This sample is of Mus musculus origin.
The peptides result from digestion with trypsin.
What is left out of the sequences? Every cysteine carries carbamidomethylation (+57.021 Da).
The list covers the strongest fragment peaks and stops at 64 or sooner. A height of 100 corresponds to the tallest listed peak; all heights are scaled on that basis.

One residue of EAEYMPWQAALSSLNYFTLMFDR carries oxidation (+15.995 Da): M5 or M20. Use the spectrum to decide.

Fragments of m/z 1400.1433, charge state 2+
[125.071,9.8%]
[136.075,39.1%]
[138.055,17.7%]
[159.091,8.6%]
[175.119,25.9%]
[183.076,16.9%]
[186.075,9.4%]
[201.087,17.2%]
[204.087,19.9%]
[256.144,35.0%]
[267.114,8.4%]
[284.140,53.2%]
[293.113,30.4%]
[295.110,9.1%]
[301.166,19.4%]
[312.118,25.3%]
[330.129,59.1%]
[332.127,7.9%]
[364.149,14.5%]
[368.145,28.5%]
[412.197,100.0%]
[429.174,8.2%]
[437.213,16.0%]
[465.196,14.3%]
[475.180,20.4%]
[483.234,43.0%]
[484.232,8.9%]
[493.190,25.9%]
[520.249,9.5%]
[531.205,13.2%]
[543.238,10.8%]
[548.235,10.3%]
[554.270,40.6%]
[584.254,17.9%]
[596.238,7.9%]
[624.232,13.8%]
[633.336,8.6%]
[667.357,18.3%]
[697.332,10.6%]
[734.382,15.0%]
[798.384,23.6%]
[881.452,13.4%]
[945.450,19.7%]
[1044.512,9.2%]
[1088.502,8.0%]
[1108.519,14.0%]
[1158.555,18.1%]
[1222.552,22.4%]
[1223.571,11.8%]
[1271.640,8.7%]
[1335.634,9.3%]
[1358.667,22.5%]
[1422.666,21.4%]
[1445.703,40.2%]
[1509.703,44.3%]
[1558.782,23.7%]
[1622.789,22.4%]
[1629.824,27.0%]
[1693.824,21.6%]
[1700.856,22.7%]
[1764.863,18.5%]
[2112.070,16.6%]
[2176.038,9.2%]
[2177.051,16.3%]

The modified residue is M20: EAEYMPWQAALSSLNYFTLM[+15.9949]FDR. With the modification on M20 there is a fit to y6 at 798.384, y12 at 1509.703 and y13 at 1622.789; with it on M5 there is not.

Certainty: 99%
Peak annotations:
Y immonium 136.08
W immonium 159.09
y1 175.12
b2-18 183.08
b2 201.09
b3-18 312.12
b3 330.13
int AEY 364.15
int PWQ 412.20
y3 437.21
a4 465.20
b4-18 475.18
int PWQA 483.23
b4 493.19
y4-64 520.25
int MPWQ 543.24
int PWQAA 554.27
y4 584.25
a5 596.24
b5 624.23
y5-64 633.34
int PWQAAL 667.36
y5 697.33
y6-64 734.38
y6 798.38
y7-64 881.45
y7 945.45
y8-64 1044.51
y8 1108.52
y9-64 1158.56
y9 1222.55
y10-64 1271.64
y10 1335.63
y11-64 1358.67
y11 1422.67
y12-64 1445.70
y12 1509.70
y13-64 1558.78
y13 1622.79
y14-64 1629.82
y14 1693.82
y15-64 1700.86
y15 1764.86
y18 2176.04
y18 isotope 2177.05